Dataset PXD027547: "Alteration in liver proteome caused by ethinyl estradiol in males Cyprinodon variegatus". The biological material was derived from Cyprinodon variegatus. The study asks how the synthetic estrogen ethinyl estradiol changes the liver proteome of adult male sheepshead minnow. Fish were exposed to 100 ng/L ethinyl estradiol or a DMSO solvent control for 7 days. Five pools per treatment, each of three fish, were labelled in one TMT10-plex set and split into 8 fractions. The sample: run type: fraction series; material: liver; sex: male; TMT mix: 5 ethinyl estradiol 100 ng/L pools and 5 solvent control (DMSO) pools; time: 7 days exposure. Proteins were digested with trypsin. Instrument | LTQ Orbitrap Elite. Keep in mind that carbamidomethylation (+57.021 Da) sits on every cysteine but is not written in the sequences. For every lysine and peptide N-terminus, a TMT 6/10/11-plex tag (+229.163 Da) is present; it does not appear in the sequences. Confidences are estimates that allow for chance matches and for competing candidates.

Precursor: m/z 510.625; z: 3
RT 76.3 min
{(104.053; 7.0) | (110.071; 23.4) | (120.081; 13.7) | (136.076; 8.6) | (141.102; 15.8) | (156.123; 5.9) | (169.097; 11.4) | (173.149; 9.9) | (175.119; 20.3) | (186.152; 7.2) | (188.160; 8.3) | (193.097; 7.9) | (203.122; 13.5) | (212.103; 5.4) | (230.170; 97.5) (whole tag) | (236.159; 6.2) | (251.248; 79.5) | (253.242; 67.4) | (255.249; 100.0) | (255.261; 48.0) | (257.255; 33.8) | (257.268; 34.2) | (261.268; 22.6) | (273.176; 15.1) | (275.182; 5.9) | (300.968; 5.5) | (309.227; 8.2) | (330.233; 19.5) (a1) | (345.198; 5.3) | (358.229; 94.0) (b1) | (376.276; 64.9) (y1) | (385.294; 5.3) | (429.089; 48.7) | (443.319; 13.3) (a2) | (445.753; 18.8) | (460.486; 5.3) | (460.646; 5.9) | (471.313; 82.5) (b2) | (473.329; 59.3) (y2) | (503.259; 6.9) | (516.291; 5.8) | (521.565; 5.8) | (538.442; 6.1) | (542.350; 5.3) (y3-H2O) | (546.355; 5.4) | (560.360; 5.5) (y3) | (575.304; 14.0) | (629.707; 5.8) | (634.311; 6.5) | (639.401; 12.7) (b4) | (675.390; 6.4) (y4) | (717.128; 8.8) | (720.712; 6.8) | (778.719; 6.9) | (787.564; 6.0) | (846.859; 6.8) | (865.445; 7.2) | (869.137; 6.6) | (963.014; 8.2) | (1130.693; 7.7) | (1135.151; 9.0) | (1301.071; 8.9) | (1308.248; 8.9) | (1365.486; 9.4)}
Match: QIPATDDSPK 99%
PTMs: only the fixed ones
Backbone bonds with an ion: 7 of 9
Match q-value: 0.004
Taxon: Cyprinodon variegatus